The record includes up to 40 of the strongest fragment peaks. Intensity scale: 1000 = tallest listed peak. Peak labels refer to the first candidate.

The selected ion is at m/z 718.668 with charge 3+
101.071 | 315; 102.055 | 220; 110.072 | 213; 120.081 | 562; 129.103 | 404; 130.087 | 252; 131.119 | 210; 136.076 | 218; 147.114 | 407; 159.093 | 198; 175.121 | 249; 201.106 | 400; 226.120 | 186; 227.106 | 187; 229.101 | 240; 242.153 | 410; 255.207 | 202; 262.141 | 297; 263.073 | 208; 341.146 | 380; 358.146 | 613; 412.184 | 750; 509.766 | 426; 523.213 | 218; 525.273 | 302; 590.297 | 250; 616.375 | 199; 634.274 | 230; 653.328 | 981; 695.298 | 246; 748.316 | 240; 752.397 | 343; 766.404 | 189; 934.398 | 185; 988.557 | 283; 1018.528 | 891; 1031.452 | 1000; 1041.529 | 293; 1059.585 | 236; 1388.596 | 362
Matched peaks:
m/z 147.114: y1
m/z 262.141: y2
m/z 634.274: y6
m/z 748.316: y7
m/z 934.398: y8
m/z 1031.452: y9
m/z 1388.596: y12
m/z 242.153: b2
m/z 653.328: b6
m/z 129.103: y1-H2O
m/z 130.087: y1-NH3
m/z 341.146: int PEN
m/z 358.146: int PME
m/z 412.184: int PENA
m/z 525.273: int PENAI
m/z 101.071: imm. Q
m/z 102.055: imm. E
m/z 159.093: imm. W
Best match: LQPENAIPMEPWNGEADDK
Match probability: 99%
Modifications: none | Chemical formula: C93H140N24O33S | Protein: Mitochondrial import inner membrane translocase subunit TIM50 (TIM50, Q02776) | Position in protein: 301-319 | Stretches of unproven order: L1-Q2, P3-A6, P8-E10, G14-D17

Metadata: The specimen is from Saccharomyces cerevisiae. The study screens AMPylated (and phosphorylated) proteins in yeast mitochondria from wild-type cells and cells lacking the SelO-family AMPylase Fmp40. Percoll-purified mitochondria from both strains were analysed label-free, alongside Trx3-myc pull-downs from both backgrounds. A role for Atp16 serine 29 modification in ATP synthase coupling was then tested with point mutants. Recorded for this sample: material: mitochondria; genotype: wild type; method: Orbitrap Exploris 480, DDA positive mode. Protein cleavage by trypsin. Precursor fragmentation: HCD.